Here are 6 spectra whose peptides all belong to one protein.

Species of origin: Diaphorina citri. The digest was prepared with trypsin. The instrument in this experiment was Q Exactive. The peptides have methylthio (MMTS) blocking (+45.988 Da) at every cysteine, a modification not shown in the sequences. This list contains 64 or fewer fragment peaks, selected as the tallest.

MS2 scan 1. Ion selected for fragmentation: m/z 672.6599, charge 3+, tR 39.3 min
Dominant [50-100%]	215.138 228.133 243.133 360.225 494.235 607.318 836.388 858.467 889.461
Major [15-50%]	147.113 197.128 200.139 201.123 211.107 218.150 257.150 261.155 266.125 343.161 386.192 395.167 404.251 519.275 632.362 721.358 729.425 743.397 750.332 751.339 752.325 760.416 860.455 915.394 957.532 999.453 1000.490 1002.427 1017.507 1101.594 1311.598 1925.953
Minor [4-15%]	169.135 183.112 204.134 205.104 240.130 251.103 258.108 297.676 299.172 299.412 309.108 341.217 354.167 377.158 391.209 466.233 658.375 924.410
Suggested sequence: HQEVINDYQEQLDSVAK
Confidence in the match: 0.99
Ion assignments: 147.113 y1; 218.150 y2; 404.251 y4; 519.275 y5; 632.362 y6; 760.416 y7; 889.461 y8; 1017.507 y9; 266.125 b2; 395.167 b3; 494.235 b4; 607.318 b5; 721.358 b6; 836.388 b7; 999.453 b8; 200.139 y2-H2O; 201.123 y2-NH3; 743.397 y7-NH3; 1000.490 y9-NH3; 377.158 b3-H2O; 343.161 int(IND)

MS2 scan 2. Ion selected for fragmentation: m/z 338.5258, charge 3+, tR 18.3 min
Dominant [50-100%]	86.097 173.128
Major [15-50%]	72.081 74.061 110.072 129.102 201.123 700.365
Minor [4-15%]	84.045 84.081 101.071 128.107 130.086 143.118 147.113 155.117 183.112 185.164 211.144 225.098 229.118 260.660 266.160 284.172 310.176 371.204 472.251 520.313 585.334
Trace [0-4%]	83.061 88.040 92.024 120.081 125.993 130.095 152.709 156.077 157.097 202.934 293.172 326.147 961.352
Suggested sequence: TVIDITSHK
Confidence in the match: 0.99
Ion assignments: 147.113 y1; 74.061 y1++; 284.172 y2; 371.204 y3; 472.251 y4; 585.334 y5; 293.172 y5++; 700.365 y6; 201.123 b2; 129.102 y1-H2O; 130.086 y1-NH3; 266.160 y2-H2O; 183.112 b2-H2O; 173.128 a2; 225.098 int(SH); 229.118 int(ID); 326.147 int(TSH); 72.081 V immonium; 84.081 K-NH3 immonium; 86.097 L/I immonium; 88.040 D immonium; 110.072 H immonium

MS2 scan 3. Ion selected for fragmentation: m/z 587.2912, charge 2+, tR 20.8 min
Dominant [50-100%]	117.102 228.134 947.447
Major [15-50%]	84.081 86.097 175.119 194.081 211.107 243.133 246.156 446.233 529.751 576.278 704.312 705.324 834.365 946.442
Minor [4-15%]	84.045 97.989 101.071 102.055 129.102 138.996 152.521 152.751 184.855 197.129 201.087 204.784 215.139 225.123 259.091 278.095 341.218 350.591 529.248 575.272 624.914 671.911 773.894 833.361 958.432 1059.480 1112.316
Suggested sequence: VQLEEEAEAR
Confidence in the match: 0.99
Ion assignments: 175.119 y1; 246.156 y2; 446.233 y4; 575.272 y5; 704.312 y6; 833.361 y7; 946.442 y8; 228.134 b2; 341.218 b3; 529.248 y9-NH3++; 211.107 b2-NH3; 84.045 E-H2O immonium; 86.097 L/I immonium; 101.071 Q immonium; 102.055 E immonium

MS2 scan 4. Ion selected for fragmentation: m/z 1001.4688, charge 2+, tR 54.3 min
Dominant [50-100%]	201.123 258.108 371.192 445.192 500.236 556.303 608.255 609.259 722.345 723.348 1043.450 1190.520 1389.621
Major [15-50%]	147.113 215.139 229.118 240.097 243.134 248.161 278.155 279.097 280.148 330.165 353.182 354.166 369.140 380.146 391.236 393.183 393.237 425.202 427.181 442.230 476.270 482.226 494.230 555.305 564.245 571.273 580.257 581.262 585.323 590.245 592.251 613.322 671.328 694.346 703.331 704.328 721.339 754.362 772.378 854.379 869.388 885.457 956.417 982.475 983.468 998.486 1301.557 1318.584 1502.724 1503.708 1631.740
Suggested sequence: LEQELAQFSSDYDEVTK
Confidence in the match: 0.99
Ion assignments: 147.113 y1; 248.161 y2; 476.270 y4; 754.362 y6; 869.388 y7; 956.417 y8; 1043.450 y9; 1190.520 y10; 1318.584 y11; 1389.621 y12; 1631.740 y14; 243.134 b2; 371.192 b3; 500.236 b4; 613.322 b5; 1301.557 y11-NH3; 353.182 b3-H2O; 354.166 b3-NH3; 482.226 b4-H2O; 215.139 a2; 585.323 a5; 330.165 int(EVT); 442.230 int(QELA); 445.192 int(DEVT)

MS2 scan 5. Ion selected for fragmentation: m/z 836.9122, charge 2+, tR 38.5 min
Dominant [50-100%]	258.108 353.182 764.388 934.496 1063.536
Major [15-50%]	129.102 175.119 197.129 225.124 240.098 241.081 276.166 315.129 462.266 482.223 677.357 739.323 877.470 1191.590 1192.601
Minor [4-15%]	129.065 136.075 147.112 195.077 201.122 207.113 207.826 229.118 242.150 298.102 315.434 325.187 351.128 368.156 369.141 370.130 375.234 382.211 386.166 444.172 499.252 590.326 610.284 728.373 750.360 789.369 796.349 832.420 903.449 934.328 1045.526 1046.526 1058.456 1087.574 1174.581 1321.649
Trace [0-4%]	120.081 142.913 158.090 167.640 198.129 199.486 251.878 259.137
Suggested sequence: (pyro)-QLQEQEGLSSQSVTR
Confidence in the match: 0.99
Ion assignments: 175.119 y1; 276.166 y2; 375.234 y3; 462.266 y4; 590.326 y5; 677.357 y6; 764.388 y7; 877.470 y8; 934.496 y9; 1063.536 y10; 1191.590 y11; 225.124 b2; 353.182 b3; 482.223 b4; 610.284 b5; 739.323 b6; 796.349 b7; 158.090 y1-NH3; 259.137 y2-NH3; 1045.526 y10-H2O; 207.113 b2-H2O; 197.129 a2; 325.187 a3; 201.122 int(LS); 240.098 int(QE-H2O); 242.150 int(LQ); 258.108 int(QE); 315.129 int(QEG); 368.156 int(QEQ-H2O); 386.166 int(QEQ); 444.172 int(EQEG); 499.252 int(LQEQ); 198.129 a2 isotope; 1192.601 y11 isotope

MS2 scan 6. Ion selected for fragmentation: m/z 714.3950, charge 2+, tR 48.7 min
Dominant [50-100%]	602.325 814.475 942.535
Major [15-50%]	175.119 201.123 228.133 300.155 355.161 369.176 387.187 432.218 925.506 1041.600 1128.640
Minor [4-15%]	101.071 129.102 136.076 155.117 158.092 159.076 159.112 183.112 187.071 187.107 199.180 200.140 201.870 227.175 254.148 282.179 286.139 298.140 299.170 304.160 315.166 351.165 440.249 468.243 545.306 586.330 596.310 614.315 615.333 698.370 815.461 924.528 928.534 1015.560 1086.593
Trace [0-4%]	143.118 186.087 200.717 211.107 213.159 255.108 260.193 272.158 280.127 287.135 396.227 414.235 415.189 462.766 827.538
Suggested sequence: ADLSVQVIGLQER
Confidence in the match: 0.99
Ion assignments: 175.119 y1; 304.160 y2; 432.218 y3; 545.306 y4; 602.325 y5; 814.475 y7; 942.535 y8; 1041.600 y9; 1128.640 y10; 187.071 b2; 300.155 b3; 387.187 b4; 614.315 b6; 158.092 y1-NH3; 287.135 y2-NH3; 415.189 y3-NH3; 924.528 y8-H2O; 925.506 y8-NH3; 462.766 y8-H2O++; 369.176 b4-H2O; 468.243 b5-H2O; 596.310 b6-H2O; 159.076 a2; 272.158 a3; 159.112 int(SV-CO); 183.112 int(LS-H2O); 187.107 int(SV); 200.140 int(VQ-CO); 201.123 int(LS); 213.159 int(VI); 228.133 int(VQ); 299.170 int(GLQ); 315.166 int(SVQ); 414.235 int(SVQV); 101.071 Q immonium

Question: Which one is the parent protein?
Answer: Paramyosin, long form (LOC103508718, A0A3Q0IRX6).

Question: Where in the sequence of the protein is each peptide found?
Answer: TVIDITSHK (96-104), ADLSVQVIGLQER (115-127), VQLEEEAEAR (643-652), HQEVINDYQEQLDSVAK (725-741), LEQELAQFSSDYDEVTK (1130-1146), QLQEQEGLSSQSVTR (1281-1295).

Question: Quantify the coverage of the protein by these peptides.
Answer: Together they cover 81 out of 1349 residues (6%).